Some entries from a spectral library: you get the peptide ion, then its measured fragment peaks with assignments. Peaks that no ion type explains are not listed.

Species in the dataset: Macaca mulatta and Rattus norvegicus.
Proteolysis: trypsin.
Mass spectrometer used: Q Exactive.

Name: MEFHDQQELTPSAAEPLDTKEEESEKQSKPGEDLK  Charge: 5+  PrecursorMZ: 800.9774
    1144.066 ... 999 (y20++)
    1045.401 ... 823 (b8)
    914.782 ... 732 (y25+++)
    658.340 ... 557 (y6)
    456.208 ... 506 (int(PSAAE))
    1158.489 ... 425 (b9)
    630.269 ... 412 (b10++)
    523.205 ... 361 (b8++)
    1259.532 ... 341 (b10)
    1241.524 ... 336 (b10-H2O)
    327.166 ... 280 (int(PSAA))
    763.049 ... 277 (y20+++)
    882.432 ... 205 (y24+++)
    788.304 ... 200 (b6)
    1209.092 ... 200 (y21++ M+1)
    853.414 ... 199 (y23+++)
    981.479 ... 176 (y17++)
    326.170 ... 169 (int(PLD))
    873.466 ... 162 (y8)
    579.746 ... 160 (b9++)
    660.240 ... 153 (b5)
    1244.111 ... 148 (y22++)
    514.690 ... 124 (b8-NH3++)
    654.659 ... 123 (y17+++)
    866.914 ... 121 (y15++)
    1208.593 ... 120 (y21++)
    458.683 ... 118 (b7++)
    1039.000 ... 117 (y18++)
    621.760 ... 112 (b10-NH3++)
    1323.150 ... 109 (y24++)
    1279.618 ... 102 (y23++)
    571.234 ... 96 (b9-NH3++)
    1001.531 ... 93 (y9)
    509.207 ... 89 (int(HDQQ))
    545.213 ... 88 (b4)
    565.315 ... 88 (y10++)
    1135.061 ... 87 (y20-H2O++)
    948.470 ... 87 (y26+++)
    399.151 ... 79 (int(PGED))
    1028.379 ... 78 (b8-NH3)
ID confidence: 0.99

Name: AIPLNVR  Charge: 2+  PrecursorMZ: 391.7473
    70.066 ... 999 (imm P)
    86.097 ... 934 (imm L/I)
    72.081 ... 713 (imm V)
    157.133 ... 550 (a2)
    598.365 ... 447 (y5)
    299.686 ... 444 (y5++)
    388.229 ... 295 (y3)
    183.149 ... 280 (int(IP-CO))
    501.313 ... 272 (y4)
    175.119 ... 227 (y1)
    211.144 ... 113 (int(IP))
    185.128 ... 78 (b2)
    325.188 ... 46 (int(PLN))
ID confidence: 0.90

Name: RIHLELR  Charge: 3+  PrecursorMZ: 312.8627
    86.097 ... 999 (imm L/I)
    110.071 ... 748 (imm H)
    417.244 ... 571 (y3)
    407.250 ... 552 (b3)
    288.202 ... 547 (y2)
    530.328 ... 342 (y4)
    270.192 ... 300 (b2)
    242.197 ... 272 (a2)
    175.119 ... 269 (y1)
    204.129 ... 191 (b3++)
    112.087 ... 151 (imm R-NH3)
    379.256 ... 145 (a3)
    157.108 ... 116 (y1-H2O)
    399.234 ... 116 (y3-H2O)
    158.092 ... 93 (y1-NH3)
    271.173 ... 83 (y2-NH3)
    243.133 ... 80 (int(LE))
    389.236 ... 78 (b3-H2O)
    215.139 ... 71 (int(LE-CO))
    195.123 ... 61 (b3-H2O++)
    334.197 ... 57 (y5++)
    390.225 ... 52 (b3-NH3)
    325.192 ... 36 (b5++)
    102.055 ... 20 (imm E)
    129.113 ... 18 (a1)
    253.165 ... 18 (b2-NH3)
    265.669 ... 17 (y4++)
ID confidence: 0.99